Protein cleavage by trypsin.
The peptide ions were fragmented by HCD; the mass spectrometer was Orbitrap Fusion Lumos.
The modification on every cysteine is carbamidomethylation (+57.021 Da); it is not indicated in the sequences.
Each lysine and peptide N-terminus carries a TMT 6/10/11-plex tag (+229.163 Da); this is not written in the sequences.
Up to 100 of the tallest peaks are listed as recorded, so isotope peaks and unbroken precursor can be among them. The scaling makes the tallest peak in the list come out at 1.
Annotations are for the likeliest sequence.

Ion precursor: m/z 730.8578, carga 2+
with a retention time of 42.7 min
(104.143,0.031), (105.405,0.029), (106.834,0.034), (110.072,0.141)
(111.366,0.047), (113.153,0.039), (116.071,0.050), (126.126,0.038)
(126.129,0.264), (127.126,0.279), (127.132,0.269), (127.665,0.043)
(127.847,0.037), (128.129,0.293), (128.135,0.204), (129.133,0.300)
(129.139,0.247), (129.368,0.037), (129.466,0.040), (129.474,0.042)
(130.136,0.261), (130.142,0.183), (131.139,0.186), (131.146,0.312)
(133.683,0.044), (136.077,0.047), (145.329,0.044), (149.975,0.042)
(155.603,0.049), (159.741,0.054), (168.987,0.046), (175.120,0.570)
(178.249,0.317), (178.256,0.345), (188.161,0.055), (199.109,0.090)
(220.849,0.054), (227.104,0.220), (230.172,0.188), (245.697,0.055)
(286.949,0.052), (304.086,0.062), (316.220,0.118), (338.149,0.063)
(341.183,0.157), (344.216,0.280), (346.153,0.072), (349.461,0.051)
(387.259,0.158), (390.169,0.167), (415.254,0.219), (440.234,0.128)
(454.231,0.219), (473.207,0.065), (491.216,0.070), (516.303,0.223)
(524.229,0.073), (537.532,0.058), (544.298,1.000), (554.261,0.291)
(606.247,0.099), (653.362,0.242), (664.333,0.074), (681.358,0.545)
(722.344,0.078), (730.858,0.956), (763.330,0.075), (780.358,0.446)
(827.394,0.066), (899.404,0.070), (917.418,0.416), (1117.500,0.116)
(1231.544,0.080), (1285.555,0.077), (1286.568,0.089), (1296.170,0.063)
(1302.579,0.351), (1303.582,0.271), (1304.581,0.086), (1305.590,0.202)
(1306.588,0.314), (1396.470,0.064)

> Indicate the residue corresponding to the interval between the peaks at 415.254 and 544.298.
Observed 129.044, residue mass 129.043, matched to glutamate (E).

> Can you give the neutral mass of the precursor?
(m/z − 1.00728) × 2 = 1459.701 Da.

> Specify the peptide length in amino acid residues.
It has 10 residues.

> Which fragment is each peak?
mz,ion
110.072,immonium H
126.126,tag reporter
126.129,tag reporter
127.126,tag reporter
127.132,tag reporter
128.129,tag reporter
128.135,tag reporter
129.133,tag reporter
129.139,tag reporter
130.136,tag reporter
130.142,tag reporter
131.139,tag reporter
131.146,tag reporter
136.077,immonium Y
175.120,y1
199.109,internal PE-CO
227.104,internal PE
230.172,whole tag
316.220,a1
338.149,internal AEH
344.216,b1
387.259,a2
390.169,internal PEY
415.254,b2
454.231,b6++
491.216,internal PEYT
516.303,a3
544.298,b3
554.261,y4
606.247,internal PEYTD
653.362,a4
664.333,b4-NH3
681.358,b4
722.344,parent-NH3++
730.858,parent++
763.330,y6-NH3
780.358,y6
899.404,y7-H2O
917.418,y7
1117.500,y9

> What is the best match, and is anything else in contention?
NAEHPEYTDR
Est. probability: 99%
Other possibilities: none

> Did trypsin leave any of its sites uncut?
None.

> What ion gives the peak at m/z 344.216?
At m/z 344.216 the ion is b1, which denotes the first residue (N), charge 1+.

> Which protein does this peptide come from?
Lysine--tRNA ligase (lysS, B8FZE8), residues 385 to 394.